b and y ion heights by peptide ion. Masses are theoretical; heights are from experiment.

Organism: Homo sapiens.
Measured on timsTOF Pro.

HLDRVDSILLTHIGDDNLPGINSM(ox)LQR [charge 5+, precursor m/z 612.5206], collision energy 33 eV
[251.150,44%] = b2
[303.178,39%] = y2
[325.668,32%] = y5++
[366.177,27%] = b3
[368.690,70%] = b6++
[382.690,43%] = y6++
[412.206,35%] = b7++
[416.262,69%] = y3
[468.749,88%] = b8++
[516.269,80%] = y9++
[522.278,44%] = b4
[525.291,89%] = b9++
[563.297,61%] = y4
[581.833,47%] = b10++
[621.347,21%] = b5
[632.356,57%] = b11++
[650.329,56%] = y5
[700.886,44%] = b12++
[736.374,29%] = b6
[757.428,88%] = b13++
[764.372,100%] = y6
[773.370,32%] = y14++
[785.939,25%] = b14++
[823.406,7%] = b7
[843.452,35%] = b15++
[877.456,54%] = y7
[898.441,26%] = y16++
[900.966,37%] = b16++
[934.477,51%] = y8
[936.490,31%] = b8
[948.965,33%] = y17++
[957.987,54%] = b17++
[1005.507,23%] = y18++
[1014.529,17%] = b18++
[1031.530,10%] = y9
[1049.574,46%] = b9
[1063.055,34%] = b19++
[1091.566,37%] = b20++
[1162.658,25%] = b10
[1263.706,27%] = b11
[1400.765,12%] = b12

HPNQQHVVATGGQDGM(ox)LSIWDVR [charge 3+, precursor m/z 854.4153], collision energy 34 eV
[274.187,100%] = y2
[371.673,63%] = b6++
[389.214,49%] = y3
[421.207,68%] = b7++
[470.741,82%] = b8++
[575.294,26%] = y4
[585.294,58%] = b11++
[677.834,88%] = b13++
[688.378,52%] = y5
[725.343,66%] = y13++
[775.410,33%] = y6
[841.406,58%] = b7
[1144.529,68%] = b21++
[1164.063,29%] = y21++

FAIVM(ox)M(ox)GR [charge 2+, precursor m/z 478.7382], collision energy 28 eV
[219.113,45%] = b2
[232.140,16%] = y2
[332.197,39%] = b3
[379.176,26%] = y3
[526.211,52%] = y4
[625.280,56%] = y5
[738.364,100%] = y6
[809.401,60%] = y7

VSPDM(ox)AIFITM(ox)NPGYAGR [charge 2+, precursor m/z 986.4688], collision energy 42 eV
[232.140,20%] = y2
[303.178,65%] = y3
[466.241,14%] = y4
[523.262,37%] = y5
[546.223,7%] = b5
[617.260,54%] = b6
[620.315,82%] = y6
[730.344,100%] = b7
[734.358,67%] = y7
[877.412,51%] = b8
[881.393,47%] = y8
[982.441,64%] = y9
[990.496,43%] = b9
[1095.525,33%] = y10
[1242.594,22%] = y11
[1355.678,37%] = y12
[1426.715,7%] = y13

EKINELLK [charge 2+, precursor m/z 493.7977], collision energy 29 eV
[258.145,13%] = b2
[260.197,15%] = y2
[371.229,18%] = b3
[373.281,20%] = y3
[485.272,13%] = b4
[502.324,19%] = y4
[614.314,4%] = b5
[616.366,56%] = y5
[727.398,14%] = b6
[729.451,100%] = y6
[840.483,2%] = b7
[857.545,7%] = y7

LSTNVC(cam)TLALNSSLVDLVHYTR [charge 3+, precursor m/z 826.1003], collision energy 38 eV
[201.123,39%] = b2
[302.171,29%] = b3
[394.724,59%] = y6++
[416.214,46%] = b4
[439.230,63%] = y3
[452.238,59%] = y7++
[501.772,41%] = y8++
[515.282,100%] = b5
[558.314,6%] = y9++
[576.289,91%] = y4
[601.830,45%] = y10++
[645.346,42%] = y11++
[675.313,32%] = b6
[675.357,25%] = y5
[702.367,32%] = y12++
[758.910,50%] = y13++
[776.361,21%] = b7
[788.441,34%] = y6
[794.428,68%] = y14++
[850.970,25%] = y15++
[889.445,5%] = b8
[901.494,57%] = y16++
[903.468,20%] = y7
[960.482,11%] = b9
[981.509,40%] = y17++
[1002.537,34%] = y8
[1031.043,27%] = y18++
[1088.065,55%] = y19++
[1115.621,29%] = y9
[1138.589,6%] = y20++
[1182.105,25%] = y21++
[1187.609,34%] = b11
[1202.653,23%] = y10
[1289.685,45%] = y11
[1403.728,15%] = y12
[1516.812,16%] = y13

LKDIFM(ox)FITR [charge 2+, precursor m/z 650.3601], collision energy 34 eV
[242.186,26%] = b2
[276.167,29%] = y2
[357.213,94%] = b3
[389.251,29%] = y3
[470.297,59%] = b4
[536.319,68%] = y4
[617.366,26%] = b5
[683.354,36%] = y5
[764.401,26%] = b6
[830.423,100%] = y6
[911.470,8%] = b7
[943.507,67%] = y7
[1024.554,28%] = b8
[1058.534,71%] = y8
[1186.629,12%] = y9

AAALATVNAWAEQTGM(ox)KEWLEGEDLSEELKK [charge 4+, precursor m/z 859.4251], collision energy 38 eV
[214.119,86%] = b3
[275.208,50%] = y2
[327.203,68%] = b4
[388.292,55%] = y3
[398.240,52%] = b5
[423.750,80%] = y7++
[481.264,46%] = y8++
[499.287,36%] = b6
[517.334,39%] = y4
[545.785,50%] = y9++
[574.296,68%] = y10++
[598.356,58%] = b7
[638.817,57%] = y11++
[646.377,48%] = y5
[695.359,35%] = y12++
[712.399,28%] = b8
[733.409,100%] = y6
[783.436,61%] = b9
[846.493,19%] = y7
[916.967,75%] = y15++
[961.520,31%] = y8
[969.515,19%] = b10
[1018.996,42%] = y17++
[1069.520,28%] = y18++
[1090.563,18%] = y9
[1133.549,43%] = y19++
[1147.584,41%] = y10
[1198.070,51%] = y20++
[1233.589,60%] = y21++
[1237.586,29%] = b23++
[1276.627,46%] = y11
[1295.100,8%] = b24++
[1326.629,53%] = y22++
[1362.147,58%] = y23++
[1419.169,18%] = y24++

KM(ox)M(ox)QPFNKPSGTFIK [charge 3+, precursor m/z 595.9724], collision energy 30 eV
[212.090,21%] = b3++
[375.213,69%] = y7++
[407.265,25%] = y3
[423.173,38%] = b3
[496.282,49%] = y9++
[508.313,46%] = y4
[551.232,30%] = b4
[565.334,43%] = y5
[611.291,24%] = b10++
[618.343,61%] = y11++
[652.366,65%] = y6
[690.326,52%] = b12++
[749.419,100%] = y7
[763.860,51%] = b13++
[795.353,43%] = b6
[820.402,52%] = b14++
[829.407,51%] = y14++
[877.514,10%] = y8
[909.396,43%] = b7
[991.557,10%] = y9
[1037.491,19%] = b8
[1379.645,47%] = b12

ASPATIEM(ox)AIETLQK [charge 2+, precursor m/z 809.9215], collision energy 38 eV
[256.129,41%] = b3
[275.171,100%] = y2
[327.166,45%] = b4
[388.255,50%] = y3
[428.214,79%] = b5
[489.303,61%] = y4
[541.298,30%] = b6
[618.346,84%] = y5
[670.341,56%] = b7
[731.430,50%] = y6
[802.467,46%] = y7
[817.376,44%] = b8
[888.413,38%] = b9
[949.502,27%] = y8
[1001.497,44%] = b10
[1078.545,30%] = y9
[1130.540,37%] = b11
[1191.629,44%] = y10
[1292.677,8%] = y11
[1344.672,8%] = b13

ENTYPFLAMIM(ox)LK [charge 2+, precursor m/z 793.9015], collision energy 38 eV
[244.093,100%] = b2
[345.140,38%] = b3
[407.232,63%] = y3
[508.204,58%] = b4
[520.316,76%] = y4
[651.357,53%] = y5
[722.394,85%] = y6
[835.478,63%] = y7
[865.409,32%] = b7
[982.546,25%] = y8
[1067.487,27%] = b9
[1079.599,66%] = y9
[1242.662,33%] = y10
[1343.710,62%] = y11

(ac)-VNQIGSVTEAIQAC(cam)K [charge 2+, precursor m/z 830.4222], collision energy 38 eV
[256.129,48%] = b2
[378.181,68%] = y3
[384.188,100%] = b3
[497.272,54%] = b4
[506.239,47%] = y4
[554.293,36%] = b5
[619.323,45%] = y5
[641.325,17%] = b6
[690.360,8%] = y6
[740.394,19%] = b7
[819.403,42%] = y7
[841.441,17%] = b8
[920.451,50%] = y8
[1019.519,29%] = y9
[1041.521,15%] = b10
[1106.551,32%] = y10
[1163.573,55%] = y11
[1276.657,29%] = y12
[1404.715,20%] = y13

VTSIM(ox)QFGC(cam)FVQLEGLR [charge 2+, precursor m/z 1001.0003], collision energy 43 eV
[288.155,40%] = b3
[345.224,88%] = y3
[401.239,39%] = b4
[474.267,100%] = y4
[548.275,37%] = b5
[587.351,60%] = y5
[676.333,52%] = b6
[715.410,86%] = y6
[814.478,60%] = y7
[823.402,44%] = b7
[880.423,57%] = b8
[961.547,30%] = y8
[1040.454,28%] = b9
[1121.577,23%] = y9
[1178.599,32%] = y10
[1187.522,8%] = b10
[1325.667,28%] = y11
[1453.726,21%] = y12
[1600.761,31%] = y13